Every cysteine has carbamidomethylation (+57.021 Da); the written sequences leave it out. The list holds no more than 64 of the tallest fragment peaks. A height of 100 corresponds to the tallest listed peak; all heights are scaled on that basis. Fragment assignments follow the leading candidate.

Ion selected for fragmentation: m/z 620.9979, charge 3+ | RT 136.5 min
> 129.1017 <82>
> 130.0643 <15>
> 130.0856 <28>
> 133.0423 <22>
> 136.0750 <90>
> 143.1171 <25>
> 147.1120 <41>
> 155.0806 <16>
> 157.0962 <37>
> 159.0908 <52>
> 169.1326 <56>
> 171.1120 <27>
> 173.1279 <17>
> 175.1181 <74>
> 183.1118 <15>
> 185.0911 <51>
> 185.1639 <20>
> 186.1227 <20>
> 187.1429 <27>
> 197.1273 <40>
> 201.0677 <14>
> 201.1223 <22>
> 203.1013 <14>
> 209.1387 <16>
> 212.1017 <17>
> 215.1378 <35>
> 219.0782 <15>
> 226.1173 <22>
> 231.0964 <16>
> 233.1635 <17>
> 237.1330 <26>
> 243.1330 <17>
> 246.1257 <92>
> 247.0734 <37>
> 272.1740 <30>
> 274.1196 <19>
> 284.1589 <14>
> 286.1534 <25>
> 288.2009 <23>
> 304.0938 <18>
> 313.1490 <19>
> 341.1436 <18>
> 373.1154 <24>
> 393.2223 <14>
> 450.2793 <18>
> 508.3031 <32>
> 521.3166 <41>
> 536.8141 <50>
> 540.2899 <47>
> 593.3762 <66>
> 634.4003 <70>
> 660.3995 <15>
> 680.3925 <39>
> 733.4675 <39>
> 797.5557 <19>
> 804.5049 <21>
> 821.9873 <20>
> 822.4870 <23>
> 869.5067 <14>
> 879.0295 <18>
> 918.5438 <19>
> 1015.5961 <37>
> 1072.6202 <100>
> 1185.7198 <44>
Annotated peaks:
159.0908  imm. W
175.1181  y1
219.0782  a2
247.0734  b2
304.0938  b3
373.1154  b4-H2O
450.2793  y3
508.3031  y9(2+)
521.3166  y4
536.8141  y10(2+)
634.4003  y5
733.4675  y6
804.5049  y7
918.5438  y8
1015.5961  y9
1072.6202  y10
Top candidate: MDGSVWLGPNAVLAFKR
Certainty: 99%
Formula: C85H133N23O22S
Precursor error: +0.1 ppm
Cleavages seen: 11 of 16
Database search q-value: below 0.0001
Protein match: L-2-hydroxyglutarate dehydrogenase, mitochondrial (L2HGDH, A0A671X3U8)
Organism: Sparus aurata
Observed mass: 1859.972 Da
Residues whose order the peaks leave open: M1-D2, S4-L7, F15-K16

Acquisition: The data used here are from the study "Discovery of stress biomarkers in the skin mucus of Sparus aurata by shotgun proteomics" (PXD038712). Sample organism: Sparus aurata. Experimental condition: material: skin mucus; treatment: hypoxia. Proteolysis: trypsin. These spectra were measured on Q Exactive.